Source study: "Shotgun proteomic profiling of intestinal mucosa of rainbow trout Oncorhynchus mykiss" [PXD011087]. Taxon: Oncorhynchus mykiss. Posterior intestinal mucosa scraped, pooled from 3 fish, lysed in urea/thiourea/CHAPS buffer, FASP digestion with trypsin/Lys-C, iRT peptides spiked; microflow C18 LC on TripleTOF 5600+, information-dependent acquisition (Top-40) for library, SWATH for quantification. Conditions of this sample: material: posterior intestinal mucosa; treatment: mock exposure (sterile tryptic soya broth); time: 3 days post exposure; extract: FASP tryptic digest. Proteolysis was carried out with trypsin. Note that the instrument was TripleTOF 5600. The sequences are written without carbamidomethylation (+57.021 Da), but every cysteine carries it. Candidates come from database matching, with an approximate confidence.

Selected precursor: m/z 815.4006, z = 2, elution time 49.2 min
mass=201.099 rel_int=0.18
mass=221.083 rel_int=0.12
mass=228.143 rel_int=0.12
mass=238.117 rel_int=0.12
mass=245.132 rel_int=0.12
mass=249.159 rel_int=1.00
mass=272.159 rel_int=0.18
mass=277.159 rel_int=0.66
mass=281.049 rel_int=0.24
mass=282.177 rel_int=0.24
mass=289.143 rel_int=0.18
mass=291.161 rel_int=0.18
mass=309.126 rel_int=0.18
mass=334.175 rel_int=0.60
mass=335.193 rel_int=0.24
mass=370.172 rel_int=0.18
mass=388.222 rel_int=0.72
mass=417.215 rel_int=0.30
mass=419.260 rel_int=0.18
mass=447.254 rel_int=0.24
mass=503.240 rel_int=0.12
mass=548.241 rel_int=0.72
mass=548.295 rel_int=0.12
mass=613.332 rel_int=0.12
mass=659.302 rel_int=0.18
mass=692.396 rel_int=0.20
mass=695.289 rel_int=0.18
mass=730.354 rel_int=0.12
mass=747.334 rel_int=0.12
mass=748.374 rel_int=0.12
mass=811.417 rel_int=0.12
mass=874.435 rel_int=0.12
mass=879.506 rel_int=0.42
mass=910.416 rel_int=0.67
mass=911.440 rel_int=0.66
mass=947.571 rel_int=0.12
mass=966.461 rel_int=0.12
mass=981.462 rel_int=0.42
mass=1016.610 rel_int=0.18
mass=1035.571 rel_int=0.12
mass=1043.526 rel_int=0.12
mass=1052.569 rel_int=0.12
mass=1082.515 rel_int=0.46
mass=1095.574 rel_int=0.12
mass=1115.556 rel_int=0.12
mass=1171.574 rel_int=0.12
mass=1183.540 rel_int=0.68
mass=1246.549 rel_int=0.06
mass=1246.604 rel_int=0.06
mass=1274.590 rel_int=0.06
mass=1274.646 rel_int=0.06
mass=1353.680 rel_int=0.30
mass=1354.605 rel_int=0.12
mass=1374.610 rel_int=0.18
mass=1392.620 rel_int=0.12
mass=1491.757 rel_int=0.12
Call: LYGITTAYAQCPSGK
Confidence in the match: firm
PTMs: only the fixed ones
Calculated monoisotopic mass: 1628.7868 Da
Mass error: -0.1 ppm
Matched intensity: 49%
Backbone bonds with an ion: 10 of 14
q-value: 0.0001
From protein: Nidogen 1 (nid1a, A0A8C7NN62)
Location: 1161-1175
Protein's organism: Oncorhynchus mykiss
Measured neutral mass: 1628.787 Da
Order not fixed by the main ion series: L1-Y2, A9-Q10, S13-K15
Assignments:
249.159  a2
272.159  internal-GIT
277.159  b2
291.161  y3
334.175  b3
388.222  y4
447.254  b4
548.241  y5
747.334  y7
910.416  y8
981.462  y9
1082.515  y10
1183.540  y11